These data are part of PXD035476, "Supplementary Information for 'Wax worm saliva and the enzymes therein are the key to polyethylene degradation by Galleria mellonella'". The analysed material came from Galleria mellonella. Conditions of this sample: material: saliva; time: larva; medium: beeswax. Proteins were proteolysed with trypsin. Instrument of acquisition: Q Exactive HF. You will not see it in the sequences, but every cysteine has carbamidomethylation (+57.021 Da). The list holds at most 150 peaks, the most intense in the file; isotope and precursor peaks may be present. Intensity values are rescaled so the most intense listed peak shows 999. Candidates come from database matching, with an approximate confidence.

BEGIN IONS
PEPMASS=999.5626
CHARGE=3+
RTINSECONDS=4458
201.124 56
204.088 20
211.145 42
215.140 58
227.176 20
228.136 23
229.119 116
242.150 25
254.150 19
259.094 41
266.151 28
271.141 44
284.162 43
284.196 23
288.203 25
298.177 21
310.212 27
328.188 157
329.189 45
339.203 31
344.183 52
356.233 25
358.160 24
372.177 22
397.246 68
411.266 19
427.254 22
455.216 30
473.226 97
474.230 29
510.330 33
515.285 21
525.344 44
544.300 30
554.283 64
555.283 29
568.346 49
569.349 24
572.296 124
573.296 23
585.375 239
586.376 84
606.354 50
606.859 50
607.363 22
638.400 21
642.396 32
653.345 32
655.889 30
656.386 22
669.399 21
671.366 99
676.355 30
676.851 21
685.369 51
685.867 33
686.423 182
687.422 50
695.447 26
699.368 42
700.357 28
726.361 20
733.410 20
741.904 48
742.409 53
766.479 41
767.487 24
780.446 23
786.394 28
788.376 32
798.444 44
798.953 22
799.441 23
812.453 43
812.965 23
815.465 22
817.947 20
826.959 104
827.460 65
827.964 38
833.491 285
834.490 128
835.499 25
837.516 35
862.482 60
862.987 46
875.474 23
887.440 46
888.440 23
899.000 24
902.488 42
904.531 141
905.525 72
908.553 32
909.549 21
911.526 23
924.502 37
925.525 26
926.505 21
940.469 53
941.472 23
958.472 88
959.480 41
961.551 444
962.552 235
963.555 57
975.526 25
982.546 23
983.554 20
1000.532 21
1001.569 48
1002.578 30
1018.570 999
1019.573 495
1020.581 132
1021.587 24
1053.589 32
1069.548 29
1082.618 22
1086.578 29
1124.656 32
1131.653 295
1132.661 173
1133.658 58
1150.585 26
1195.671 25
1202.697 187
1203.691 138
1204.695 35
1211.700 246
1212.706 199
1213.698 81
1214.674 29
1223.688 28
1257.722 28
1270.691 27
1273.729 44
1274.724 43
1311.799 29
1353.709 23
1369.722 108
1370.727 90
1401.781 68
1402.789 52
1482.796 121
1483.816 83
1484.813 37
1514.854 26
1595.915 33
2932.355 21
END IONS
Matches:
- TLEEVVDTAKPSVLIGAAAIGGAFTPSILR, 99%
Mods: none | Theoretical neutral mass: 2995.6594 Da | Precursor mass error: +2.2 ppm | Backbone bonds with an ion: 23 of 29 | Taxon: Galleria mellonella | Observed mass: 2995.666 Da | Order not shown by the fragments: T1-L2, P11-V13, P26-I28, L29-R30
Explained peaks: int SI at 201.12; b2+ at 215.14; int LI at 227.18; int IGG at 228.14; int EV at 229.12; int IGA at 242.15; int EE at 259.09; int PSV-H2O at 266.15; int GAAA at 271.14; int PSV at 284.16; int LIG at 284.20; y2+ at 288.20; int PSI at 298.18; int EVV at 328.19; int EVV isotope at 329.19; b3+ at 344.18; int EEV at 358.16; int LEE at 372.18; int PSVL at 397.25; b4-H2O+ at 455.22; b4+ at 473.23; b4+ isotope at 474.23; int PSVLI at 510.33; a5+ at 544.30; b5-H2O+ at 554.28; b5-H2O+ isotope at 555.28; y5-NH3+ at 568.35; y5-NH3+ isotope at 569.35; b5+ at 572.30; b5+ isotope at 573.30; y5+ at 585.38; y5+ isotope at 586.38; b6-H2O+ at 653.35; y6-NH3+ at 669.40; b6+ at 671.37; b13-H2O++ at 676.36; b13-H2O++ isotope at 676.85; b13++ at 685.37; b13++ isotope at 685.87; y6+ at 686.42; y6+ isotope at 687.42; b14++ at 741.90; b14++ isotope at 742.41; b7+ at 786.39; b15++ at 798.44; b16-H2O++ at 817.95; b16++ at 826.96; b16++ isotope at 827.46; b16++ 2nd isotope at 827.96; y7+ at 833.49; y7+ isotope at 834.49; y7+ 2nd isotope at 835.50; b17++ at 862.48; b17++ isotope at 862.99; b8+ at 887.44; b8+ isotope at 888.44; y8+ at 904.53; b19-H2O++ at 924.50; b9-H2O+ at 940.47; b9-H2O+ isotope at 941.47; b9+ at 958.47; b9+ isotope at 959.48; y9+ at 961.55; y9+ isotope at 962.55; y9+ 2nd isotope at 963.56; y10+ at 1018.57; y10+ isotope at 1019.57; y10+ 2nd isotope at 1020.58; y10+ 3rd isotope at 1021.59; b10-NH3+ at 1069.55; b23++ at 1082.62; b10+ at 1086.58; y11+ at 1131.65; y11+ isotope at 1132.66; y11+ 2nd isotope at 1133.66; y12+ at 1202.70; y12+ isotope at 1203.69; y12+ 2nd isotope at 1204.70; y13+ at 1273.73; y13+ isotope at 1274.72; b13+ at 1369.72; b13+ isotope at 1370.73; y15+ at 1401.78; y15+ isotope at 1402.79; b14+ at 1482.80; y16+ at 1514.85; b15+ at 1595.92